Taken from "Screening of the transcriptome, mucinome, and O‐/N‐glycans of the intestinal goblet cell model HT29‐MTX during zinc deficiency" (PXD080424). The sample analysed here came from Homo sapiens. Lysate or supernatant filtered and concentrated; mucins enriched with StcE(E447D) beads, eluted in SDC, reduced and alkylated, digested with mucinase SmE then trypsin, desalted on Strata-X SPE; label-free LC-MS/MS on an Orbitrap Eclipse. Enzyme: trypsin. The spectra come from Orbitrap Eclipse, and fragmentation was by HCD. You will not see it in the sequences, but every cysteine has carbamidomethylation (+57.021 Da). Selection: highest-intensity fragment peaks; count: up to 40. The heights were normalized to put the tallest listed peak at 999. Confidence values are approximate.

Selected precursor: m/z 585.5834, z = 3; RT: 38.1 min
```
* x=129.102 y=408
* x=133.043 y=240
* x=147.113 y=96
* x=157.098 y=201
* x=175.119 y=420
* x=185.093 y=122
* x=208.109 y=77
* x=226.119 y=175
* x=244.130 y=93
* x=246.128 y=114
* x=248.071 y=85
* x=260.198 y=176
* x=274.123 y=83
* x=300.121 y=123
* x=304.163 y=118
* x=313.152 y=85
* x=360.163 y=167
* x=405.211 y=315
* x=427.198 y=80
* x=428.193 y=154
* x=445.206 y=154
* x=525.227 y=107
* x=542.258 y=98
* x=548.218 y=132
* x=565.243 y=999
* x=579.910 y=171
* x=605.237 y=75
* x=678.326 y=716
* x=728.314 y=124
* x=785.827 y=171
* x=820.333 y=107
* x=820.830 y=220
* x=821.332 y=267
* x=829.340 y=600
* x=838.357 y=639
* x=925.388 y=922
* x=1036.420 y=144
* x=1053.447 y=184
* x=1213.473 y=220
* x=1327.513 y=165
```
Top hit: PSDKNCQSCLCTER
Chance of being right: 0.90
Alternative assignments: n/a
Modified residues: only the fixed ones; Calculated monoisotopic mass: 1753.7182 Da; Mass error: +5.8 ppm; Intensity explained: 83%; Cleavages seen: 13 of 13; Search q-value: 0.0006; Protein match: Mucin-5AC (MUC5AC, P98088); Position in protein: 1251-1264; Measured neutral mass: 1753.728 Da; Stretches of unproven order: none
Matched peaks:
- 133.043: immonium C(cam)
- 157.098: a2
- 175.119: y1
- 185.093: b2
- 244.130: internal-DK
- 246.128: internal-CL-CO
- 248.071: internal-SC
- 274.123: internal-CL
- 300.121: b3
- 304.163: y2
- 405.211: y3
- 445.206: internal-SDKN
- 525.227: b5-NH3
- 542.258: b5
- 548.218: y4-NH3
- 565.243: y4
- 579.910: precursor-NH3³⁺
- 678.326: y5
- 728.314: y11²⁺
- 785.827: y12²⁺
- 820.830: y13-NH3²⁺
- 821.332: y6-NH3
- 829.340: y13²⁺
- 838.357: y6
- 925.388: y7
- 1036.420: y8-NH3
- 1053.447: y8
- 1213.473: y9
- 1327.513: y10